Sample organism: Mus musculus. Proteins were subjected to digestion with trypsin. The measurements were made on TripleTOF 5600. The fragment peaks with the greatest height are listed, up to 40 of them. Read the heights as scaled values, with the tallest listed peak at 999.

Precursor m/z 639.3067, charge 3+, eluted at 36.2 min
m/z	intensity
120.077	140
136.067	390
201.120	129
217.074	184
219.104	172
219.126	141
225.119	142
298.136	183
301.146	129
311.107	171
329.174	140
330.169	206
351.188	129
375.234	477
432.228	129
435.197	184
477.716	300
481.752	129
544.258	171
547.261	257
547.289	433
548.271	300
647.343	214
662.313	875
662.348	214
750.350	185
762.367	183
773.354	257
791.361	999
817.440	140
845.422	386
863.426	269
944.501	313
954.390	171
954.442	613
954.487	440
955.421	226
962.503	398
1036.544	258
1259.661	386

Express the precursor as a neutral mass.
Mass (neutral) 1914.898 Da, computed as (m/z − 1.00728) × 3.

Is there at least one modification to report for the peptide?
The answer is no.

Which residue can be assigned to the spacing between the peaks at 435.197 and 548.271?
The interval measures 113.074 and matches leucine or isoleucine (L/I), residue mass 113.084.

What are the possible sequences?
FASEIVDTVYEDGDSIR (confidence 99%)

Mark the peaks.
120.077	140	unassigned
136.067	390	unassigned
201.120	129	unassigned
217.074	184	unassigned
219.104	172	unassigned
219.126	141	unassigned
225.119	142	unassigned
298.136	183	unassigned
301.146	129	unassigned
311.107	171	unassigned
329.174	140	unassigned
330.169	206	internal-SEI
351.188	129	unassigned
375.234	477	y3
432.228	129	unassigned
435.197	184	b4
477.716	300	y8 2+
481.752	129	unassigned
544.258	171	unassigned
547.261	257	unassigned
547.289	433	y5
548.271	300	b5
647.343	214	b6
662.313	875	y6
662.348	214	unassigned
750.350	185	unassigned
762.367	183	b7
773.354	257	y7-H2O
791.361	999	y7
817.440	140	unassigned
845.422	386	b8-H2O
863.426	269	b8
944.501	313	unassigned
954.390	171	unassigned
954.442	613	unassigned
954.487	440	unassigned
955.421	226	unassigned
962.503	398	b9
1036.544	258	unassigned
1259.661	386	unassigned

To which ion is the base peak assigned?
m/z 791.361 corresponds to y7, i.e. the last 7 residues (EDGDSIR), charge 1+.